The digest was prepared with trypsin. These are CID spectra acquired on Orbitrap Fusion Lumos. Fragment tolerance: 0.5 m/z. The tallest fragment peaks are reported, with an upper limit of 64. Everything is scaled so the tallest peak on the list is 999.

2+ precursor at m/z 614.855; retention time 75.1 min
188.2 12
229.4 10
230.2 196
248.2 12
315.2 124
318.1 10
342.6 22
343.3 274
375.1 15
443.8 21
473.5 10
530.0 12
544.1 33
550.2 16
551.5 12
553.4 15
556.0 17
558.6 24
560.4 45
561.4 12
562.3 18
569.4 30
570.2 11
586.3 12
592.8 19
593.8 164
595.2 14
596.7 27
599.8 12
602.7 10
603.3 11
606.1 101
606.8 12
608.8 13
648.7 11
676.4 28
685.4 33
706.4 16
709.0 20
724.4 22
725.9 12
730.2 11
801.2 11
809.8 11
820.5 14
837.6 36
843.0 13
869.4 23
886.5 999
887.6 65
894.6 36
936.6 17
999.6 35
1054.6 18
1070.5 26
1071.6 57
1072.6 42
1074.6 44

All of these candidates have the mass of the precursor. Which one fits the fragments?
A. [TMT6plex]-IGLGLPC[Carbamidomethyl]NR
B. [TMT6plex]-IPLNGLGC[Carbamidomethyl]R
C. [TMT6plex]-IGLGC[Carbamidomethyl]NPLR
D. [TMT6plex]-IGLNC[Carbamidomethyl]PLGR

Pick B, [TMT6plex]-IPLNGLGC[Carbamidomethyl]R.

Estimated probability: 99%
Ion assignments: 676.4 is y(6); 886.5 is y(8); 443.8 is y(8)++; 343.3 is b(1); 724.4 is b(5); 837.6 is b(6); 894.6 is b(7); 869.4 is y(8)-NH3; 315.2 is a(1); 606.1 is parent-H2O++; 887.6 is y(8) isotope